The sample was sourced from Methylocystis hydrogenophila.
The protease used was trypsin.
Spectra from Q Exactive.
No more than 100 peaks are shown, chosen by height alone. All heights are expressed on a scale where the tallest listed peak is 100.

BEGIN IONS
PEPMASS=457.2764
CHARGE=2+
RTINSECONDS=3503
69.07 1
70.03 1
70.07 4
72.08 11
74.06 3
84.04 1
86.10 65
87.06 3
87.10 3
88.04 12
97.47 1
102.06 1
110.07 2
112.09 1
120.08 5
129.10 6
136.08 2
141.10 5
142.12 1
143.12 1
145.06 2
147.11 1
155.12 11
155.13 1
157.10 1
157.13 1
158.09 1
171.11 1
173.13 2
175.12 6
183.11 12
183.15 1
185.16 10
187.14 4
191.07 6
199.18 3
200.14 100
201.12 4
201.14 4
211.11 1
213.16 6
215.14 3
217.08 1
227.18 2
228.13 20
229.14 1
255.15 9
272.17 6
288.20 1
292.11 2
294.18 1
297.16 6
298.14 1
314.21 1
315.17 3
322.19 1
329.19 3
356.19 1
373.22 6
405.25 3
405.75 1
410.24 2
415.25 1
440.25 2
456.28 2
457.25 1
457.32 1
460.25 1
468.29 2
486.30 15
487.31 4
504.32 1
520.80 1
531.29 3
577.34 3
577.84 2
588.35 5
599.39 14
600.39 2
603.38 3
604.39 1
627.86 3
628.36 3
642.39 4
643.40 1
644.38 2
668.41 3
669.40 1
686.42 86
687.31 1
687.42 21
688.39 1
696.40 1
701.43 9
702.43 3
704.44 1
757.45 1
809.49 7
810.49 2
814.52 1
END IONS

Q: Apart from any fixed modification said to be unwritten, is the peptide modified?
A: Negative.

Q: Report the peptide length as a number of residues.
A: Number of residues: 8.

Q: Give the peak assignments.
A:
175.12  y1+
272.17  y2+
373.22  y3+
486.30  y4+
599.39  y5+
686.42  y6+
228.13  b2+
315.17  b3+
158.09  y1-NH3+
255.15  y2-NH3+
356.19  y3-NH3+
468.29  y4-H2O+
668.41  y6-H2O+
669.40  y6-NH3+
211.11  b2-NH3+
297.16  b3-H2O+
298.14  b3-NH3+
410.24  b4-H2O+
87.06  a1+
200.14  a2+
173.13  int. IS-CO
183.11  int. IS-H2O
187.14  int. LT-CO
199.18  int. LL-CO
201.12  int. IS
215.14  int. LT
227.18  int. LL
314.21  int. ISL
415.25  int. SLLT
70.07  imm P
74.06  imm T
86.10  imm L/I
112.09  imm R-NH3
87.10  imm L/I M+1
201.14  a2+ M+1
229.14  b2+ M+1
487.31  y4+ M+1
600.39  y5+ M+1
687.42  y6+ M+1

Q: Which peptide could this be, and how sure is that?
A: NISLLTPR
Certainty: 0.99